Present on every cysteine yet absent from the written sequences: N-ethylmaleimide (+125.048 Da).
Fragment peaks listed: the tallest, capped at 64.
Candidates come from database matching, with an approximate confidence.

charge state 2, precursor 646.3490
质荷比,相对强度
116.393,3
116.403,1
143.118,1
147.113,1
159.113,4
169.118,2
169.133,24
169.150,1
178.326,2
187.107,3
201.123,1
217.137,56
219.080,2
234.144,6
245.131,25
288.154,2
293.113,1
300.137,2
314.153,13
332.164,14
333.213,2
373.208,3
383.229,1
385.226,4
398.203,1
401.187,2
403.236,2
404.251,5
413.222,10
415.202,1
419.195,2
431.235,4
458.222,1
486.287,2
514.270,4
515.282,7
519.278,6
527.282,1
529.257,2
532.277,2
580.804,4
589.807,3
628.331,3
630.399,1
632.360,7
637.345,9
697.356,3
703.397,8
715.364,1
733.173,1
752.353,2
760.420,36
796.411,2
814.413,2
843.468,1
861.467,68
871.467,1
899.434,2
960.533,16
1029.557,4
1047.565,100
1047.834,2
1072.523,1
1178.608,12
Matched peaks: y1 +K at 147.113, y2 +S at 234.144, y3 +V at 333.213, y4 +A at 404.251, y5 +D at 519.278, y6 +L at 632.360, y7 +A at 703.397, y8 +G at 760.420, y9 +T at 861.467, y10 +V at 960.533, y11 +S at 1047.565, y12 +M at 1178.608, y12++ at 589.807, b2 +IM at 245.131, b3 +S at 332.164, b4 +V at 431.235, b5 +T at 532.277, y11-H2O at 1029.557, y11-H2O++ at 515.282, y12-H2O++ at 580.804, b3-H2O at 314.153, b4-H2O at 413.222, b5-H2O at 514.270, a2 at 217.137, a4 at 403.236, parent-H2O++ at 637.345, internal SV-CO at 159.113, internal SV at 187.107, internal VT at 201.123, internal MS at 219.080, internal SVT at 288.154, internal MSVT at 419.195
Ranking:
1. IMSVTGALDAVSK (confident, 99%)
Modifications: none | Molecular formula: C55H98N14O19S | Theoretical neutral mass: 1290.6853 Da | Cleavages seen: 12 of 12 | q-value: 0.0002 | From protein: BY PROTMAP: gi|472588468|gb|EMS25940.1| poly(RC)-binding protein 2/3/4 [Rhodosporidium toruloides NP11] gi|647396260|emb|CDR38284.1| RHTO0S03e07580g1_1 [Rhodosporidium toruloides] (FGENESH: predicted gene_1.556, A0A0K3C869) | Residues the ladder does not order: none

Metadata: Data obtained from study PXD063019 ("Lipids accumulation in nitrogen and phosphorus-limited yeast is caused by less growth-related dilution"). Species in the dataset: Yarrowia lipolytica and Rhodotorula toruloides. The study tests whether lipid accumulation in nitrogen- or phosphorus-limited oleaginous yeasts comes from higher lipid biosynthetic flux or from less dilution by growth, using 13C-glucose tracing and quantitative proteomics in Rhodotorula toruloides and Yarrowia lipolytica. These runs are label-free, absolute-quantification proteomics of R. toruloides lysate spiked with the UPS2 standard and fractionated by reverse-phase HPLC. Digestion of the proteins employed trypsin. Fragmentation was carried out by HCD.